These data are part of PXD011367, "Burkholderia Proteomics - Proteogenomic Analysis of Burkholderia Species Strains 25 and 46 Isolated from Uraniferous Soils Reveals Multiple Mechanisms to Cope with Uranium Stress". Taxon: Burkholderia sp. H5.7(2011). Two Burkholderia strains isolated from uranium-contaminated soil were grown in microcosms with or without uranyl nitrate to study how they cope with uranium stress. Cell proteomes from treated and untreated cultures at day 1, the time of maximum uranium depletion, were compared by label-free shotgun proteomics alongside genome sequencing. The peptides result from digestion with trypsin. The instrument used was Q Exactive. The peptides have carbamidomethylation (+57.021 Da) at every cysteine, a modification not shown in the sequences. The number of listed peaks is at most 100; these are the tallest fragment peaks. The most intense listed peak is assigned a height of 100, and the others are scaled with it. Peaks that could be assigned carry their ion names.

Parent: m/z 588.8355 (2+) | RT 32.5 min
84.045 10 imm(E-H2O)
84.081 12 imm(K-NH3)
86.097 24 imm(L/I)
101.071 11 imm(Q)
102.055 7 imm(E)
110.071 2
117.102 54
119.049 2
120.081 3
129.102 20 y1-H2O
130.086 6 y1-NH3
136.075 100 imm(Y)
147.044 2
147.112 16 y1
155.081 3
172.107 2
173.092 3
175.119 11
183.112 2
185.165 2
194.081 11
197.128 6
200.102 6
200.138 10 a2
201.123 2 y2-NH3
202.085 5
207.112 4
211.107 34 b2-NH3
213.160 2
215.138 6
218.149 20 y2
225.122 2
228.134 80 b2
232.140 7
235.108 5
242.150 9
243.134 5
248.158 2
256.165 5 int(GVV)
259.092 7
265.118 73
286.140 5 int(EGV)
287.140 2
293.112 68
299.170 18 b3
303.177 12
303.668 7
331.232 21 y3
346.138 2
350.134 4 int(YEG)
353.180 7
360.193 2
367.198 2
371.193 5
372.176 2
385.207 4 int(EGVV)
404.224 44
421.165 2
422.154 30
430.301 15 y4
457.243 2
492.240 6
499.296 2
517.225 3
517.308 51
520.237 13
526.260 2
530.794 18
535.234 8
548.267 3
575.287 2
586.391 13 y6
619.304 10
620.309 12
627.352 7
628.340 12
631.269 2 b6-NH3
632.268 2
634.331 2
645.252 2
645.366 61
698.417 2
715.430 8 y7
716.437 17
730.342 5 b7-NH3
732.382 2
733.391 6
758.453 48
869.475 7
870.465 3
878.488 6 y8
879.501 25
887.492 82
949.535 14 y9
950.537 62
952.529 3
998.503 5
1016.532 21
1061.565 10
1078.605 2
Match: VQAYEGVVIAK, 0.99
Calculated monoisotopic mass: 1175.6550 Da | Precursor error: +1.2 ppm | Explained intensity: 34% | Bonds covered: 8 of 10 | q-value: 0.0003 | Neutral mass: 1175.656 Da